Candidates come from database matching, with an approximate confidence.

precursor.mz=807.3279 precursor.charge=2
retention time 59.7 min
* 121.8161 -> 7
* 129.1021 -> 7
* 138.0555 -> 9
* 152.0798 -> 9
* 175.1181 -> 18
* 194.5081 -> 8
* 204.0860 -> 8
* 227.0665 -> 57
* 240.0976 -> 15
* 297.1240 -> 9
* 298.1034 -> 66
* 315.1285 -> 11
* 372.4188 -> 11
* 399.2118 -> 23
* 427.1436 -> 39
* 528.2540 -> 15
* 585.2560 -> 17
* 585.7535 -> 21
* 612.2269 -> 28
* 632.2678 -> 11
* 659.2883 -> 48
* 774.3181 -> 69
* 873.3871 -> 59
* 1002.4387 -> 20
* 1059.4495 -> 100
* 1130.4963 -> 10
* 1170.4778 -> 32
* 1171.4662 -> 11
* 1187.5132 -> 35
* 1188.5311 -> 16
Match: EN(-nh3)AEQGEVDMESHR, favoured, 70%
Observed mass: 1612.641 Da
Interpreted peaks:
ion	m/z
y9	1059.4495
y6	774.3181
b3	298.1034
y7	873.3871
b2	227.0665
y5	659.2883
b4	427.1436
y10	1187.5132
y10-NH3	1170.4778
b6	612.2269
y3	399.2118
y10-NH3++	585.7535
y8	1002.4387
y1	175.1181
y10-H2O++	585.2560
y4	528.2540
EQG internal	315.1285

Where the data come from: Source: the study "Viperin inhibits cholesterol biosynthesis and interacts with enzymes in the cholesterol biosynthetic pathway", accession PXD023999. Source species: Homo sapiens. Recorded for this sample: strain: HEK293T; material: cells; genotype: 3x-FLAG-viperin overexpression; treatment: anti-FLAG pull-down; extract: anti-FLAG immunoprecipitation. Protein digestion was performed with trypsin. Instrument used: Orbitrap Fusion. Fragmentation used: HCD.